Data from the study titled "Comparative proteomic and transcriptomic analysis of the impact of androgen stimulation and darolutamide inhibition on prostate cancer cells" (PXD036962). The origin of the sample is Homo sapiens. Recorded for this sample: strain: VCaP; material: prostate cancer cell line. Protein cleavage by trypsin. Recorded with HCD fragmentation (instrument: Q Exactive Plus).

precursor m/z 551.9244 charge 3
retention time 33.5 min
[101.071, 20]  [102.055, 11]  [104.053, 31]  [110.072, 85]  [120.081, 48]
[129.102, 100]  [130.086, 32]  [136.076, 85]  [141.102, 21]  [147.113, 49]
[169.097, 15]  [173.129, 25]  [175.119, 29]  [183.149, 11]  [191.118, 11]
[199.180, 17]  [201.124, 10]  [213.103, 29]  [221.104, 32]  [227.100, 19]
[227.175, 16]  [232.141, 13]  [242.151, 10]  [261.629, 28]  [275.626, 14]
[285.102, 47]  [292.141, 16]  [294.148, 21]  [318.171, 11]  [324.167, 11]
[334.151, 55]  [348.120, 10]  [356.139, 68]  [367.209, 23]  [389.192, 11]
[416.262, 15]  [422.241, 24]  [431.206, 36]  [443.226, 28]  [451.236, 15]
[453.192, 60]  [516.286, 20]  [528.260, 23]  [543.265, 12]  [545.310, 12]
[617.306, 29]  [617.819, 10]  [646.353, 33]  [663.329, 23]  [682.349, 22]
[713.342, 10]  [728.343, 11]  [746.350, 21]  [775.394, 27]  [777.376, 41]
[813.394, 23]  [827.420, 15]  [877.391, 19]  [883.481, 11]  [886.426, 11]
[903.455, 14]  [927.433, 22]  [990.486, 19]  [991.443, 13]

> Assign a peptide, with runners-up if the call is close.
1. M[Oxidation]HAPPINMESVHM[Oxidation]K, probability 99%

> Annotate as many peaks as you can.
102.055 -> imm. E, 104.053 -> imm. M, 110.072 -> imm. H, 129.102 -> y1-H2O, 130.086 -> y1-NH3, 147.113 -> y1, 221.104 -> b2-CH4SO, 227.100 -> b4²⁺, 275.626 -> b5²⁺, 285.102 -> b2, 292.141 -> b3-CH4SO, 294.148 -> y2, 324.167 -> internal SVH, 348.120 -> internal MES, 356.139 -> b3, 367.209 -> y3-CH4SO, 389.192 -> b7²⁺, 422.241 -> internal PPIN, 431.206 -> y3, 453.192 -> b4, 617.306 -> y5, 663.329 -> b6, 682.349 -> y6-CH4SO, 728.343 -> y6-H2O, 746.350 -> y6, 777.376 -> b7, 813.394 -> y7-CH4SO, 877.391 -> y7, 927.433 -> y8-CH4SO, 991.443 -> y8

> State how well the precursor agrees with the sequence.
m/z (calc) = 551.9230; error = +2.5 ppm.